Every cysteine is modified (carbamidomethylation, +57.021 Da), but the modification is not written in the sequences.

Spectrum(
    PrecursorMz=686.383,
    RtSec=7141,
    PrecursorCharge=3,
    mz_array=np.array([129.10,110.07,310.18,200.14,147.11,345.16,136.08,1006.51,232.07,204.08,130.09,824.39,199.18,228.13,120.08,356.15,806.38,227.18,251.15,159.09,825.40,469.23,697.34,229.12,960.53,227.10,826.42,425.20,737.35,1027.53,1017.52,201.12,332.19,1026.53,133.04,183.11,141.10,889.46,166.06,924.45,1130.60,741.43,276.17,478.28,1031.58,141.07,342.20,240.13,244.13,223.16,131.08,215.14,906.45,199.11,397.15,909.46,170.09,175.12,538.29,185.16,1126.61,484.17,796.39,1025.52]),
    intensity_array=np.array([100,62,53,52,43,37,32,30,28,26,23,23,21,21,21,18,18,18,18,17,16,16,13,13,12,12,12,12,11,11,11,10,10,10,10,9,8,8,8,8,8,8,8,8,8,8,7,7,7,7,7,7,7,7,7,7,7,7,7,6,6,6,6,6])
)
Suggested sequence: CALLILDKIQDESLINAK
Est. probability: 90%
Modifications: only the fixed ones
Matched intensity: 35%
Backbone bonds with an ion: 7 of 17
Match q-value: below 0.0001
Protein match: Serine/threonine-protein phosphatase 6 regulatory ankyrin repeat subunit B (Ankrd44, B2RXR6)
Residues: 921-938
Measured neutral mass: 2056.127 Da
Residues whose order the peaks leave open: C1-A2, L4-K8, D11-I15, N16-A17
Ions assigned: 129.10 = y1-H2O | 130.09 = y1-NH3 | 133.04 = a1 | 147.11 = y1 | 200.14 = y2-H2O | 201.12 = y2-NH3 | 204.08 = a2 | 232.07 = b2 | 332.19 = y3 | 342.20 = internal ILD | 345.16 = b3 | 889.46 = y8 | 1017.52 = y9 | 1130.60 = y10
Apparently also in the isolation window: NIIHGSDSVESAEKEIHLWFKPEELIDYK, charge 5, m/z 686.15; its peaks: 228.13 = b2 | 310.18 = y2 | 425.20 = y3 | 478.28 = b4 | 737.35 = b7 | 824.39 = b8 | 1006.51 = y8

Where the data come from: Sample source (organism): Mus musculus. Peptides were produced with trypsin as the protease. Fragmentation: HCD; instrument: Orbitrap Exploris 480.